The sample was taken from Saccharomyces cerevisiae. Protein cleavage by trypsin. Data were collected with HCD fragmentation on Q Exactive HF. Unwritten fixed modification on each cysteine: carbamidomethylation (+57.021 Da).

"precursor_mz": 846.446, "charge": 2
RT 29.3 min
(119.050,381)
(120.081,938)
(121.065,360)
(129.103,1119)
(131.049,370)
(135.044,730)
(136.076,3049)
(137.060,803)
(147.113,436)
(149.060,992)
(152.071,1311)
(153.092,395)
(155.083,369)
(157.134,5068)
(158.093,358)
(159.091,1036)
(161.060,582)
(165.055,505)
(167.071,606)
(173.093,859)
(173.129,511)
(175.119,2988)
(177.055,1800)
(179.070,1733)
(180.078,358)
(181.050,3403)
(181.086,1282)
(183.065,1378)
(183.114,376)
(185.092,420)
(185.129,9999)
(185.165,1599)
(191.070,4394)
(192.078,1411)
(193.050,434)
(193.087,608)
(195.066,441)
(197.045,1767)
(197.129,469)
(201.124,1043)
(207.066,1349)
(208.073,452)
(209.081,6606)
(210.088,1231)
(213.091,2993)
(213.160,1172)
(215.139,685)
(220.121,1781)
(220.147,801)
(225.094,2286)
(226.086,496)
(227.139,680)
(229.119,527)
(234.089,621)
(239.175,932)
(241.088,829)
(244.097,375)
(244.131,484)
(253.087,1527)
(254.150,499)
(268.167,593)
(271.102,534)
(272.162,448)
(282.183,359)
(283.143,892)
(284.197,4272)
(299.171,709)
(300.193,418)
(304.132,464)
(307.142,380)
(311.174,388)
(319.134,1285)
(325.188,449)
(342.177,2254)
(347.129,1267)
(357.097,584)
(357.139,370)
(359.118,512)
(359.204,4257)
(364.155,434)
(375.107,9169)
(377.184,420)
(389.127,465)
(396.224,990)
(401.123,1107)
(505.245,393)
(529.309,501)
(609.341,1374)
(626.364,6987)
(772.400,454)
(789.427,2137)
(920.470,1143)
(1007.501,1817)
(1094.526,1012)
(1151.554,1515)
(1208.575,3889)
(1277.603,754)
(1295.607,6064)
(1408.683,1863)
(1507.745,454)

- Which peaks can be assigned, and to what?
  175.119 = y1; 359.204 = y3; 529.309 = y5; 626.364 = y6; 789.427 = y7; 920.470 = y8; 1007.501 = y9; 1094.526 = y10; 1151.554 = y11; 1208.575 = y12; 1295.607 = y13; 1408.683 = y14; 185.129 = b2; 284.197 = b3; 158.093 = y1-NH3; 342.177 = y3-NH3; 609.341 = y6-NH3; 772.400 = y7-NH3; 1277.603 = y13-H2O; 157.134 = a2; 155.083 = PG internal; 173.129 = LS-CO internal; 183.114 = LS-H2O internal; 185.092 = PS internal; 185.165 = IV-CO internal; 201.124 = LS internal; 213.160 = IV internal; 268.167 = PGL internal; 282.183 = VLS-H2O internal; 300.193 = VLS internal; 136.076 = immonium Y

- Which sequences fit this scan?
  AIVLSGGSSMYPGLPSR
Probability: 99%

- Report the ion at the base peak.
  What appears at m/z 185.129 is b2, namely the first 2 residues (AI), charge 1+.